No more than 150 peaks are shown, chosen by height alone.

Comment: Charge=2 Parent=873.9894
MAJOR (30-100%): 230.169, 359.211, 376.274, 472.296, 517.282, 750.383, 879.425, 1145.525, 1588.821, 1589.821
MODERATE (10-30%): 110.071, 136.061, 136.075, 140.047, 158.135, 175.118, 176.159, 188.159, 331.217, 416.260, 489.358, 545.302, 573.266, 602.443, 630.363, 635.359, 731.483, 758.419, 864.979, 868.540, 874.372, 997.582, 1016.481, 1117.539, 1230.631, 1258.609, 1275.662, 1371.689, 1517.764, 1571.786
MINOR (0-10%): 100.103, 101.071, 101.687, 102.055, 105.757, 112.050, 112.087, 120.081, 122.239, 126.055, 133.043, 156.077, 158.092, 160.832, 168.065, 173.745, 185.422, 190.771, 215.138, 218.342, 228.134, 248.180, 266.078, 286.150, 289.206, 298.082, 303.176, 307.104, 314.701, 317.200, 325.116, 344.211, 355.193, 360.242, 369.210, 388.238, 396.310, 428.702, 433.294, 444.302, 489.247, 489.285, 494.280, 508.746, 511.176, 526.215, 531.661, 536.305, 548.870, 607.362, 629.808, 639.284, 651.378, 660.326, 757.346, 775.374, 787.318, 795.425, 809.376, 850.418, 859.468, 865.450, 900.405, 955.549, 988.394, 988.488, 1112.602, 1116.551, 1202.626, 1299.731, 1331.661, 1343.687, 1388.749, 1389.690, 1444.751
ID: (tmt)-EIYDEHELLK(tmt) - 0.99
Calculated monoisotopic mass: 1745.9605 Da; Cleavages seen: 9 of 9; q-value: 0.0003; Observed mass: 1745.964 Da; Order not fixed by the main ion series: none
Identified fragments: cleaved tag (230.169) | y(1) (376.274) | b(4) (750.383) | b(1) (359.211) | b(5) (879.425) | b(7) (1145.525) | b(2) (472.296) | y(2) (489.358) | y(3) (602.443) | y(4) (731.483) | y(5) (868.540) | b(8) (1258.609) | y(6) (997.582) | precursor-H2O++ (864.979) | b(7)++ (573.266) | b(6) (1016.481) | b(3) (635.359) | y(8) (1275.662) | a(1) (331.217) | immonium H (110.071) | immonium Y (136.075) | b(9) (1371.689) | a(2) (444.302) | y(7) (1112.602) | b(6)++ (508.746) | a(6) (988.488) | y(9) (1388.749) | b(8)++ (629.808) | DEHE internal (511.176) | a(3) (607.362) | immonium E (102.055)

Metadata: The sample comes from Nematostella vectensis. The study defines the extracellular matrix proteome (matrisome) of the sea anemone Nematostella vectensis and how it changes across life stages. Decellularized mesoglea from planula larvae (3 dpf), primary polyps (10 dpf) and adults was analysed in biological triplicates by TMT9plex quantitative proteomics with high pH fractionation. Experimental condition: material: decellularized mesoglea (extracellular matrix). Proteolysis: trypsin. For these measurements the instrument was Q Exactive.